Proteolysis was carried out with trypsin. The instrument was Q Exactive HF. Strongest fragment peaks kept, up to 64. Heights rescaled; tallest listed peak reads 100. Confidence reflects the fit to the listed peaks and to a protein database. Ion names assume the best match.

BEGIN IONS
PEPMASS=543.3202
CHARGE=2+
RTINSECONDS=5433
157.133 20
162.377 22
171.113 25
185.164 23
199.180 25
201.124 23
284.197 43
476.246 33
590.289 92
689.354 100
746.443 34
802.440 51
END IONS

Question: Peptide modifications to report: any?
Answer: No, nothing to report.

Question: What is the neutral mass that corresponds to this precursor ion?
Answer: 1084.626 Da; that is (m/z − 1.00728) times 2.

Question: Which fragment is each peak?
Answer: 476.246: y(5), 590.289: y(6) +N, 689.354: y(7) +V, 802.440: y(8) +I, 171.113: b(2) +GL, 284.197: b(3) +I

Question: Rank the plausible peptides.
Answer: GLIIVNTGNGK
Assignment confidence: firm, 99%
Other candidates: none close